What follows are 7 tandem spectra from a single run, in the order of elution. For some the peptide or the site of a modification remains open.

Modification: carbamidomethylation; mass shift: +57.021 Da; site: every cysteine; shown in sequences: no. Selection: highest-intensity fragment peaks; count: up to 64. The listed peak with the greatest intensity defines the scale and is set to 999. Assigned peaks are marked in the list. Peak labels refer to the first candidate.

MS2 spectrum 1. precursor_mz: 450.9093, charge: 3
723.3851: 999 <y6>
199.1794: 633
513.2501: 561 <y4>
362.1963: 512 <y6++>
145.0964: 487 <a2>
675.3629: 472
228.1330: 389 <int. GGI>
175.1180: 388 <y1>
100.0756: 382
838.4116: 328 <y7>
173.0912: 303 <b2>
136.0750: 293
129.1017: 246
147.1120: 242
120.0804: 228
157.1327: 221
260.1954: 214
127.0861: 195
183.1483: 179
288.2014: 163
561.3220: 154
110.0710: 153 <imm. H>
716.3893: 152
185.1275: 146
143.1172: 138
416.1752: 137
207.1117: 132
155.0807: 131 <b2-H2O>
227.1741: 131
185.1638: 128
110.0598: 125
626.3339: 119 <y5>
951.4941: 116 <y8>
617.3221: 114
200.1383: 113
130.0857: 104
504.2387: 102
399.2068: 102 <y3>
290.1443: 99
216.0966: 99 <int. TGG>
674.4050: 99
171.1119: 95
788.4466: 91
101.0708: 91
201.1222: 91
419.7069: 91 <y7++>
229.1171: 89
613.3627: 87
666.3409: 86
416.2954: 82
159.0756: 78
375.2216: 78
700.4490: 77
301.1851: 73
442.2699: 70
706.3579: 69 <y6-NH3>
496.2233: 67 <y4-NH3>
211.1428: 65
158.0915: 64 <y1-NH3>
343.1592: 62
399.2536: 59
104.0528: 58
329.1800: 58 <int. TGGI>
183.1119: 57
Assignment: ATGGIIDPINSHR
Certainty: near certain, 99%
Error: +0.7 ppm
Explained intensity: 43%
Order not fixed by the main ion series: A1-T2, G3-I5, S11-H12

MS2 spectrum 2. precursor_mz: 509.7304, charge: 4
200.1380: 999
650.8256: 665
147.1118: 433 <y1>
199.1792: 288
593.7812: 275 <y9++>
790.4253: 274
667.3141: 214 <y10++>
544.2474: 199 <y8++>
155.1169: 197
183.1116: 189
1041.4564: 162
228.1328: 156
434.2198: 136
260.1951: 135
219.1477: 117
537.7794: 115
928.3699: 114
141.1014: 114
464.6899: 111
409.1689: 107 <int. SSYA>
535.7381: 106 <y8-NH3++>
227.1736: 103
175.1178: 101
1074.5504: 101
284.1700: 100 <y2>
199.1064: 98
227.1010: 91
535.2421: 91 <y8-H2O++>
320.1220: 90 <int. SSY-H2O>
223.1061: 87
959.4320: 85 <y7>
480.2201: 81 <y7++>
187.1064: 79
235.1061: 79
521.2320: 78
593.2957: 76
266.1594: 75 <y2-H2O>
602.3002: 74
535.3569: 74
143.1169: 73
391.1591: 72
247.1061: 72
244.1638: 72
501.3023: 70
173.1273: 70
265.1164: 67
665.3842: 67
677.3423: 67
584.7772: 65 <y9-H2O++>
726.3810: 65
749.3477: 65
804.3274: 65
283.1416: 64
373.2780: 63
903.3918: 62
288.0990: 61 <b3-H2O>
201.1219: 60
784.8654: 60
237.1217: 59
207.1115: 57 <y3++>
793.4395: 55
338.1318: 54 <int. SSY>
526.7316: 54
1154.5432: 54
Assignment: MSSYAYFVQTCREEHK
Certainty: very likely, 90%
Error: -0.1 ppm
Explained intensity: 25%
Order not fixed by the main ion series: M1-Y6, T10-E13
Another precursor seems to contribute: NIPEGSHQYELLK/3 at m/z 509.93, with 228.1328 b2, 260.1951 y2, 373.2780 y3, 665.3842 y5, 793.4395 y6, 1074.5504 y9

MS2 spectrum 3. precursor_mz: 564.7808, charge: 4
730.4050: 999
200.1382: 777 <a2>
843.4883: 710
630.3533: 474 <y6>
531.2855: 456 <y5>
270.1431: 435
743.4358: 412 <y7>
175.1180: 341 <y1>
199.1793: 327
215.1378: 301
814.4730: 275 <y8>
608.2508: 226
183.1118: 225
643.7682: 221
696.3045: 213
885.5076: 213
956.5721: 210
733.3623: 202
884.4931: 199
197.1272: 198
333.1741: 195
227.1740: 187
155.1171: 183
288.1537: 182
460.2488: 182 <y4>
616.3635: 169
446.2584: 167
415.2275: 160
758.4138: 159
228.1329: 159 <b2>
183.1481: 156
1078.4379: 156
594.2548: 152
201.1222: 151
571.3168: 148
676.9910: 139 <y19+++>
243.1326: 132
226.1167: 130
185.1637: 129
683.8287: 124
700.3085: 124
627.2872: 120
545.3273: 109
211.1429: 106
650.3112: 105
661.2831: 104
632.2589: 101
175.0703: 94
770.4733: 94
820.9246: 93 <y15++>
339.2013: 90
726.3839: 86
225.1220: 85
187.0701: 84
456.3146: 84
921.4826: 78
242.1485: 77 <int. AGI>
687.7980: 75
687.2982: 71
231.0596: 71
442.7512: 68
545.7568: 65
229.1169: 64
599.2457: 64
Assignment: NIDDGTADRPYSHALVAGIDR
Certainty: very likely, 90%
Error: +0.5 ppm
Explained intensity: 27%
From protein: 60S ribosomal protein L27 (RPL27, A0A671X2M2)
Organism: Sparus aurata
Order not fixed by the main ion series: N1-I2, D3-T6, A7-H13, G18-D20

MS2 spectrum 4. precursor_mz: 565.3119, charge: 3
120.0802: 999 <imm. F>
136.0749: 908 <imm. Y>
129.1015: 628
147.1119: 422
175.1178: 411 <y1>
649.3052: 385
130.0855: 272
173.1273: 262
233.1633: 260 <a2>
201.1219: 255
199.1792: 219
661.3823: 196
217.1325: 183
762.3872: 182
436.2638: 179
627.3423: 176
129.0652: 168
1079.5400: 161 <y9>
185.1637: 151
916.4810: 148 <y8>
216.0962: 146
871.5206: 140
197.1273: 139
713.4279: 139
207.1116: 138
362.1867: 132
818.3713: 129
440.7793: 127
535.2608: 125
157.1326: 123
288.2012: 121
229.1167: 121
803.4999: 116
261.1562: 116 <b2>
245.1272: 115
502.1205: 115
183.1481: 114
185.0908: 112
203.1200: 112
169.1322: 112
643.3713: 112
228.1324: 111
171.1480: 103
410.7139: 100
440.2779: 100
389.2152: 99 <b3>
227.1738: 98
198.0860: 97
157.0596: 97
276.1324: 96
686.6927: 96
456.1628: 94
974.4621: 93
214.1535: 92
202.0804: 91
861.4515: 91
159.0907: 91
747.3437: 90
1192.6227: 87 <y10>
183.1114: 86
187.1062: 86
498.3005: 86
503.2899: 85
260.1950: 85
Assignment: IFQILYANEGEIKR
Certainty: very likely, 90%
Error: -3.6 ppm
Explained intensity: 28%
From protein: Rho-associated protein kinase 2 (ROCK2, A0A671WEK3)
Organism: Sparus aurata
Order not fixed by the main ion series: I1-F2, A7-K13

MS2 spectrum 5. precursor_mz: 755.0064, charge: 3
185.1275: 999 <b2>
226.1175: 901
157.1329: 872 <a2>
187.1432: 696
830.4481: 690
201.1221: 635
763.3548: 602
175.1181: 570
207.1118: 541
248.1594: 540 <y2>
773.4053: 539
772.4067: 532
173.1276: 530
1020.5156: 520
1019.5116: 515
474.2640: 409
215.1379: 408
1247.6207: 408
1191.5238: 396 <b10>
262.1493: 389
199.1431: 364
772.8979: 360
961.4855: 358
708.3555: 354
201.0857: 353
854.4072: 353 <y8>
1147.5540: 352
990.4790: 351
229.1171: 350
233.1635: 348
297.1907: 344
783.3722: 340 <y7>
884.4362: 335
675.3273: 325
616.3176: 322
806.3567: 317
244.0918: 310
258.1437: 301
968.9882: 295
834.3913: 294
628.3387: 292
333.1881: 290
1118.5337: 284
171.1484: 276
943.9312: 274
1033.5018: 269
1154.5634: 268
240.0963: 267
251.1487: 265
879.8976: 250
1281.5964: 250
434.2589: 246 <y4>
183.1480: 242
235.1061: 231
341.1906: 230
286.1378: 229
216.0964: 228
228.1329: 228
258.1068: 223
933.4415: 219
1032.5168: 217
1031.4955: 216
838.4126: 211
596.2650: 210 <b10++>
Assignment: LAEQAERYDDM[Oxidation]AAAMM[Oxidation]SVTK
Certainty: toss-up, 50%
Next best: LAEQAERYDDM[Oxidation]AAAM[Oxidation]MSVTK - toss-up, 40%
Same sequence; the site is what is uncertain.
From protein: Tyrosine 3-monooxygenase/tryptophan 5-monooxygenase activation protein, beta polypeptide like (LOC115567184, A0A671V5M6)
Organism: Sparus aurata

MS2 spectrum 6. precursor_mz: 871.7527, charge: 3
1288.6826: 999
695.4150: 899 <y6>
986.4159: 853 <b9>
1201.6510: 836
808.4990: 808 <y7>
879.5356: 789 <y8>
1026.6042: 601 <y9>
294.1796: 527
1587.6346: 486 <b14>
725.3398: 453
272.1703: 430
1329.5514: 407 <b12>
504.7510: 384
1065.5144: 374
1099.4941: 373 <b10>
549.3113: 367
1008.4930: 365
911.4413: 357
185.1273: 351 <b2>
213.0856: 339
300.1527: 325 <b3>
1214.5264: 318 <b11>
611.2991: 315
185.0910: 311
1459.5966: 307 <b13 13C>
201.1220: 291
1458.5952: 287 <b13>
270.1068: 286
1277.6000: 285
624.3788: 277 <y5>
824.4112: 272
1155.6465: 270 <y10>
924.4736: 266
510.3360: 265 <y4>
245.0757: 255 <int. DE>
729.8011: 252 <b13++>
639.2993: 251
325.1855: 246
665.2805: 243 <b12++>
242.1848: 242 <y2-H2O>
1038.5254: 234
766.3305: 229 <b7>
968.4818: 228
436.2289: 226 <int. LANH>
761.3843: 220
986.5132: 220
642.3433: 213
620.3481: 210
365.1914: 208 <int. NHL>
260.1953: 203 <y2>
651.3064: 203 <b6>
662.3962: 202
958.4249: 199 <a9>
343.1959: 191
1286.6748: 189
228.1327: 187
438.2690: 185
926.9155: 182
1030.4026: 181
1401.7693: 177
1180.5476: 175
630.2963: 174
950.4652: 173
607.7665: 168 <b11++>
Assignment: LADVDHDGYLDDEEFALANHLIK
Certainty: near certain, 99%
Error: -1.2 ppm
Explained intensity: 47%
From protein: EH domain-containing protein 1 (EHD1, A0A671WGY5)
Organism: Sparus aurata
Order not fixed by the main ion series: L1-A2, V4-H6, G8-Y9, H20-L21, I22-K23

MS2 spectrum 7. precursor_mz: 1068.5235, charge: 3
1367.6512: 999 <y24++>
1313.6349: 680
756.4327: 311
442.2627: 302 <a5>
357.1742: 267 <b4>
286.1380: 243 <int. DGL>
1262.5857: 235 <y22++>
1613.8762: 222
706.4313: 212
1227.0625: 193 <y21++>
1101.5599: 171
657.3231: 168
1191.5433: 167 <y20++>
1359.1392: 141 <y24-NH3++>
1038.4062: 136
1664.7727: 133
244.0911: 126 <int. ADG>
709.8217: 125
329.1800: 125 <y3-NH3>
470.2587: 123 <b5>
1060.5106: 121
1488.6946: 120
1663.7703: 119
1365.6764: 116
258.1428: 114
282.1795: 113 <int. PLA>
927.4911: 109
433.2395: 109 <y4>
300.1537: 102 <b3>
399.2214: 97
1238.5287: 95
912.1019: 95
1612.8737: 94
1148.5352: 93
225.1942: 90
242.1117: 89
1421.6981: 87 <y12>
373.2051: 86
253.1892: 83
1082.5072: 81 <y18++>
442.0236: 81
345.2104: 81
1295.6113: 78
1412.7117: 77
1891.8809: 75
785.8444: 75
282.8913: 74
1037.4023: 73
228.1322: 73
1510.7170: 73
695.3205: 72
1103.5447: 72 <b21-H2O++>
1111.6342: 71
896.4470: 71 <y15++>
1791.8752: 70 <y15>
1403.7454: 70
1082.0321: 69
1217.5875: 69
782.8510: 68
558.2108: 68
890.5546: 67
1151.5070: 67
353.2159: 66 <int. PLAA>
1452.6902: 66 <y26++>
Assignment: LADGLPLAASMQEDEQLGRDLQQYQSQAK
Certainty: very likely, 90%
Error: -2.4 ppm
Explained intensity: 43%
From protein: SEC22 homolog B, vesicle trafficking protein b (SEC22B, A0A671X4S9)
Organism: Sparus aurata
Order not fixed by the main ion series: L1-D3, P6-L7, S10-M11, Q12-D14, E15-L17, G18-Q25, S26-K29
Another precursor seems to contribute: TTGIVM[Oxidation]DSGDGVTHTVPIYEGYALPHAILR/3 at m/z 1067.21, with 373.2051 b4, 706.4313 y6, 890.5546 y8, 1612.8737 y14

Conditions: The sample under study is from Sparus aurata. Sample conditions: material: skin mucus; treatment: hypoxia. Peptides were produced with trypsin as the protease. MS instrument: Q Exactive.